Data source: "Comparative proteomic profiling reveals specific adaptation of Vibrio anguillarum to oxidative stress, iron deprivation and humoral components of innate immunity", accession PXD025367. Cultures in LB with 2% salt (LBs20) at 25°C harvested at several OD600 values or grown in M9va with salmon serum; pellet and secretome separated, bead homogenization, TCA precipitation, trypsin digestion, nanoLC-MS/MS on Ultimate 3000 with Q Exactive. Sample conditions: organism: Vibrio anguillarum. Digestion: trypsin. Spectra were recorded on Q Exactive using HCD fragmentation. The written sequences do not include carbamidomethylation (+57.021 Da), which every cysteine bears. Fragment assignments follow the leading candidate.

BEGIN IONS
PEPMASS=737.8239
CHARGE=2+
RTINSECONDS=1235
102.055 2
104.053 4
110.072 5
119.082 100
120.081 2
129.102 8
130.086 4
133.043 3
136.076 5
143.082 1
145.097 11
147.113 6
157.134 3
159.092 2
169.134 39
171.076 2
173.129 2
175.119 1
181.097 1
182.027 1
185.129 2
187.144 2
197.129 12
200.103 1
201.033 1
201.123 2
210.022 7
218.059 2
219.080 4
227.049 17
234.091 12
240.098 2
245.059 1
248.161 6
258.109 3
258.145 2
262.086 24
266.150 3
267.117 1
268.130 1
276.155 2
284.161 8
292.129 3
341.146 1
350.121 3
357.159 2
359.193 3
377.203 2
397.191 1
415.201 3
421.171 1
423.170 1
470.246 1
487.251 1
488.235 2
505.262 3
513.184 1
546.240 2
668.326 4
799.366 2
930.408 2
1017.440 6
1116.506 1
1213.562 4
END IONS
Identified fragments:
b2: 262.086
a2: 234.091
y1-18: 129.102
internal-PVS: 284.161
y8: 1017.440
y2: 248.161
y1: 147.113
Imm-Y: 136.076
y5: 668.326
y10: 1213.562
y1-17: 130.086
Imm-M: 104.053
y3-18: 359.193
y4: 505.262
internal-PVSM: 415.201
internal-SMM: 350.121
Imm-C(cam): 133.043
internal-PVS-18: 266.150
y6: 799.366
y3: 377.203
internal-PVSMM: 546.240
y7: 930.408
internal-CPV: 357.159
y4-17: 488.235
Imm-E: 102.055
internal-YQE: 421.171
y9: 1116.506
y4-18: 487.251
internal-SMMY: 513.184
internal-MYQ: 423.170
Candidates:
1. TCPVSMMYQETK (confident)
Modifications: only the fixed ones; Share of listed intensity explained: 35%; Order not shown by the fragments: T1-C2